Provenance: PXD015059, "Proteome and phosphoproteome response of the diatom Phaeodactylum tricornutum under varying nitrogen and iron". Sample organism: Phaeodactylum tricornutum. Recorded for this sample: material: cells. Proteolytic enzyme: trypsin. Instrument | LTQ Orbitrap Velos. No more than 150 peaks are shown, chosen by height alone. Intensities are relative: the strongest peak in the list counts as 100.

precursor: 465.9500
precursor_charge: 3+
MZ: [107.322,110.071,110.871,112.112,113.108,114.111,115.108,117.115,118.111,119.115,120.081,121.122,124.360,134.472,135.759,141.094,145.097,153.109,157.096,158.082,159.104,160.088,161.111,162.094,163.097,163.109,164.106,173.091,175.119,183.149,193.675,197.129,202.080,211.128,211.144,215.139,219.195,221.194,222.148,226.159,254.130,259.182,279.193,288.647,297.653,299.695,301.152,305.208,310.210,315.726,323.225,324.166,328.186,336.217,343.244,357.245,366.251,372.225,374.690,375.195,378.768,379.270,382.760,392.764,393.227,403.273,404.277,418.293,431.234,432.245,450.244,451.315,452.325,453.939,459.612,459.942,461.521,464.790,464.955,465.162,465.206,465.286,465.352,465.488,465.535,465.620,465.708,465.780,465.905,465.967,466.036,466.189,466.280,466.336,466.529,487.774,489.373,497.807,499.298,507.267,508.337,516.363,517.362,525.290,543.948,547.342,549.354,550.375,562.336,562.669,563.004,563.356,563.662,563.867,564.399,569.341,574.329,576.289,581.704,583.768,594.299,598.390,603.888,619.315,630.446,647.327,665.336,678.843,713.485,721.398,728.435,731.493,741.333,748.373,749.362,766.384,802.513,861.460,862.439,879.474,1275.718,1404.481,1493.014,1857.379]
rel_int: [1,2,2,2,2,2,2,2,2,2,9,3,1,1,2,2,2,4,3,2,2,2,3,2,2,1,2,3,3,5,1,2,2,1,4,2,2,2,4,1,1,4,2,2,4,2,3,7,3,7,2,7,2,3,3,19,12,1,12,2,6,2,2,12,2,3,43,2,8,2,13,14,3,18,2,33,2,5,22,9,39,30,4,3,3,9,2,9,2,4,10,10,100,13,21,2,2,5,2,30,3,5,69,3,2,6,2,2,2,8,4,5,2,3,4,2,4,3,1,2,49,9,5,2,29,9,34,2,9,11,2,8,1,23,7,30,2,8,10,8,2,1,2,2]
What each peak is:
175.119,y1 +R
393.227,y3 +AF
450.244,y4 +G
507.267,y5 +G
594.299,y6 +S
297.653,y6²⁺
665.336,y7 +A
766.384,y8 +T
879.474,y9 +L
404.277,b1 +[+304.2054]-V
517.362,b2 +I
630.446,b3 +L
731.493,b4 +T
576.289,y6-H2O
288.647,y6-H2O²⁺
647.327,y7-H2O
324.166,y7-H2O²⁺
748.373,y8-H2O
749.362,y8-NH3
374.690,y8-H2O²⁺
861.460,y9-H2O
862.439,y9-NH3
431.234,y9-H2O²⁺
487.774,y10-H2O²⁺
713.485,b4-H2O
489.373,a2
459.942,p-H2O³⁺
145.097,internal TA-CO
173.091,internal TA
197.129,internal LT-H2O
202.080,internal SGG
215.139,internal LT
113.108,reporter ion
114.111,reporter ion
115.108,reporter ion
117.115,reporter ion
118.111,reporter ion
119.115,reporter ion
121.122,reporter ion
375.195,y8-H2O²⁺ iso1
Call: [+304.2054]-VILTASGGAFR
Probability correct: 99%
Elemental formula: C56[13C]7H106N17[15N]O17
Monoisotopic mass: 1394.8189 Da
Error: +6.7 ppm
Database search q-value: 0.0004
Precursor neutral mass: 1394.828 Da
Order not fixed by the main ion series: A9-F10